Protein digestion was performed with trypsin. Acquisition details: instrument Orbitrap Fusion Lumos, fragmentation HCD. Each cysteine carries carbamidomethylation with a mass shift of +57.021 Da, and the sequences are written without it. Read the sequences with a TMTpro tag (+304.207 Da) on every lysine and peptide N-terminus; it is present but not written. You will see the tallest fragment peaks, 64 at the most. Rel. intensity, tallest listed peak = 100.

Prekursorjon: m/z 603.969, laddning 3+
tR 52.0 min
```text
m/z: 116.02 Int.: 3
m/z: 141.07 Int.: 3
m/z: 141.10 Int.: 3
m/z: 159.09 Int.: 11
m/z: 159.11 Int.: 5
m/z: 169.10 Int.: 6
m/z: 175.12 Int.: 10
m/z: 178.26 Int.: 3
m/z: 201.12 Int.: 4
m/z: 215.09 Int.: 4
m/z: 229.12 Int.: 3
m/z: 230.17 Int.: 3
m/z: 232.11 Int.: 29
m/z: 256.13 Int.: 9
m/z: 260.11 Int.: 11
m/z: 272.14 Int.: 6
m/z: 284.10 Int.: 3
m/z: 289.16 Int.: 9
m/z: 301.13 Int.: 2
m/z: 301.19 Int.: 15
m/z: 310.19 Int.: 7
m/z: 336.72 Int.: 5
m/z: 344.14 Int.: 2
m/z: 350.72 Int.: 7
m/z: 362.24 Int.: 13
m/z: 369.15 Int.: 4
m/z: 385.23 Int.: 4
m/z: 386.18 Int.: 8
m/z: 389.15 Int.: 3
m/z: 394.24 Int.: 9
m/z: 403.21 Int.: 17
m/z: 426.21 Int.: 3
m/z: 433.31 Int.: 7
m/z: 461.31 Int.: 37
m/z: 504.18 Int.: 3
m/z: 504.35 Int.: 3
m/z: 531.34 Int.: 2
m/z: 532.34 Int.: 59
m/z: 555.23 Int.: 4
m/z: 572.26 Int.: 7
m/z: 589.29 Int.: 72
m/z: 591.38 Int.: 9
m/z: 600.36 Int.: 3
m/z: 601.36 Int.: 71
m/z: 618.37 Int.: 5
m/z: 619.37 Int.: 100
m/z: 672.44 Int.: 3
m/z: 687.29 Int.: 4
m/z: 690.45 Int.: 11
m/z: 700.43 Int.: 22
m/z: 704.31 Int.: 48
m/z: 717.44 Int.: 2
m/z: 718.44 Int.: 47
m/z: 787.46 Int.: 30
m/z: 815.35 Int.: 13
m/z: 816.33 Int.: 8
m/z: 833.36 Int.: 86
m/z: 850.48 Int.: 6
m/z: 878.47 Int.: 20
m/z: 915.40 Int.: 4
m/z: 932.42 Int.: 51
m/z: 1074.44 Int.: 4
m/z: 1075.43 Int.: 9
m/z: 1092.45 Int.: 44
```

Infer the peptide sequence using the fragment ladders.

Precursor (3+) at m/z 603.969: neutral mass 1808.885 Da.

Series: y; read from: C-terminus; start: water plus a proton (19.018):
y1 175.12: +156.10 = R
y2 289.16: +114.04 = N
y3 403.21: +114.05 = N
y4 589.29: +186.08 = W
y5 704.31: +115.02 = D
y6 833.36: +129.05 = E
y7 932.42: +99.06 = V
y8 1092.45: +160.03 = C(+57.02)
Spacing between the final y ion and MH+: 717.44 = a gap (residues unknown)

b series, read from the N-terminus, starting from a proton (1.007):
b1 362.24: +361.23 = G with the terminal +304.21
b2 461.31: +99.07 = V
b3 532.34: +71.03 = A
b4 619.37: +87.03 = S
b5 718.44: +99.07 = V
b6 878.47: +160.03 = C(+57.02)

GVASVCVEDWNNR matches; calculated mass 1808.880 Da.

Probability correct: 99%
Marked peaks: immonium W at 159.09 | y_1 at 175.12 | int(VE-CO) at 201.12 | int(VE) at 229.12 | int(VC-CO) at 232.11 | int(VC) at 260.11 | y_2-NH3 at 272.14 | y_2 at 289.16 | int(WN) at 301.13 | y_5-NH3++ at 344.14 | b_1 at 362.24 | y_3-NH3 at 386.18 | int(CVE) at 389.15 | y_3 at 403.21 | a_2 at 433.31 | b_2 at 461.31 | int(CVED) at 504.18 | a_3 at 504.35 | b_3 at 532.34 | y_4-NH3 at 572.26 | y_4 at 589.29 | a_4 at 591.38 | b_4-H2O at 601.36 | b_4 at 619.37 | y_5-NH3 at 687.29 | a_5 at 690.45 | b_5-H2O at 700.43 | y_5 at 704.31 | b_5 at 718.44 | y_6-H2O at 815.35 | y_6-NH3 at 816.33 | y_6 at 833.36 | a_6 at 850.48 | b_6 at 878.47 | y_7-NH3 at 915.40 | y_7 at 932.42 | y_8-H2O at 1074.44 | y_8-NH3 at 1075.43 | y_8 at 1092.45